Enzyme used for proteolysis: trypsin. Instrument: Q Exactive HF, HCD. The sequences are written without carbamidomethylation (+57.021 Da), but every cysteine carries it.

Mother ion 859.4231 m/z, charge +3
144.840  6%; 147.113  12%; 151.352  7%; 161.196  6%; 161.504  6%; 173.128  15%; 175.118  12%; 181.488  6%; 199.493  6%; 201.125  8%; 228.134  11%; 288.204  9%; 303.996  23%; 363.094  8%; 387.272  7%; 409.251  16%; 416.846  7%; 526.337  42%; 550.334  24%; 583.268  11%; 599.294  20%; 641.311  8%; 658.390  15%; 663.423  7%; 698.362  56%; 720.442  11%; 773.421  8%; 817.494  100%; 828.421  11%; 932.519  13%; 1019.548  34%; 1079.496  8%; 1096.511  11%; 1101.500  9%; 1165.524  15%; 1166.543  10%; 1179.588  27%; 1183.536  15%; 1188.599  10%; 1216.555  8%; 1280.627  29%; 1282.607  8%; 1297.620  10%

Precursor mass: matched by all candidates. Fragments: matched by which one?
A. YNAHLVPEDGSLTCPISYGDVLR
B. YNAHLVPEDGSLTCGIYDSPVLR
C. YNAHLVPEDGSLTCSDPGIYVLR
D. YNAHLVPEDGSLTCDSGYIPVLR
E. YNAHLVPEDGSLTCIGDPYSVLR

YNAHLVPEDGSLTCSDPGIYVLR, listed as C.

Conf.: 0.99
Marked peaks:
y7: 817.494
b6: 698.362
y9: 1019.548
y11: 1280.627
y10: 1179.588
y4: 550.334
b5: 599.294
y7++: 409.251
int. SL-CO: 173.128
b11-H2O: 1165.524
b11: 1183.536
y8: 932.519
y1: 175.118
b11-H2O++: 583.268
b10: 1096.511
y6: 720.442
y2: 288.204
int. SL: 201.125
int. CSD: 363.094
y5: 663.423
y3: 387.272